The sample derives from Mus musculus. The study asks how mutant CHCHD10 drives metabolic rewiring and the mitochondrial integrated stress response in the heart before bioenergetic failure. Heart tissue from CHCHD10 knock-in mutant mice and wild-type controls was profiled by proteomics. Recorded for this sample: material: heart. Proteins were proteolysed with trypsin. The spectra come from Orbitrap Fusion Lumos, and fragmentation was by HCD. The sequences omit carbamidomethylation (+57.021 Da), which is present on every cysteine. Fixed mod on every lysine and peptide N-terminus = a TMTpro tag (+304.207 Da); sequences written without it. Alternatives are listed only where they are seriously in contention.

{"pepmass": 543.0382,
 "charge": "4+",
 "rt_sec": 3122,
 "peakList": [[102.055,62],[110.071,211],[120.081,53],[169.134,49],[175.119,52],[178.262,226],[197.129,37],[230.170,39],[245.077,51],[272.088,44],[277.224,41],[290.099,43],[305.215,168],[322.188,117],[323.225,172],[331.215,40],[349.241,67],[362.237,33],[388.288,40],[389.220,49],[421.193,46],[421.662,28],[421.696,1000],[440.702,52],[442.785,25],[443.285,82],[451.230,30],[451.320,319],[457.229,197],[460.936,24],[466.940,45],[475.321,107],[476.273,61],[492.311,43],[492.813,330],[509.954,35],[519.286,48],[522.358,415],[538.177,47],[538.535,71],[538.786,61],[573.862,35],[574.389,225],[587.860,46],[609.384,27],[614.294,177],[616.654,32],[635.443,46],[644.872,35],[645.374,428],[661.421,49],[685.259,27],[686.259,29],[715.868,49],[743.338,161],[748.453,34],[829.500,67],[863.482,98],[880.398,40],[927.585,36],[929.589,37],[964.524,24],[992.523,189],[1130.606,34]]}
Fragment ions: 175.119 [y(1)+ +R], 322.188 [y(2)+ +F], 451.230 [y(3)+ +E], 614.294 [y(4)+ +Y], 743.338 [y(5)+ +E], 880.398 [y(6)+ +H], 440.702 [y(6)++], 587.860 [b(8)++], 645.374 [b(9)++ +D], 476.273 [b(10)+++ +H], 519.286 [b(11)+++ +E], 616.654 [b(13)+++ +YE], 538.535 [parent-H2O++++], 538.786 [parent-NH3++++], 102.055 [imm E], 110.071 [imm H], 120.081 [imm F], 305.215 [tag ion]
Proposed peptide: LRVTGLTEDHEYEFR [0.99]
Chemical formula: C90[13C]7H150N24[15N]2O30
Monoisotopic mass: 2168.1187 Da
Error: +2.3 ppm
Explained intensity: 28%
Cleavages seen: 7 of 14
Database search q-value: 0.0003
Organism: Mus musculus
Order taken from the database: L1-E8
Likely interfering peptide: GLVSSDELAK (3+), giving 451.320 [y(1)+], 475.321 [b(2)+], 522.358 [y(2)+], 574.389 [b(3)+], 635.443 [y(3)+], 661.421 [b(4)+], 748.453 [b(5)+], 863.482 [b(6)+], 992.523 [b(7)+]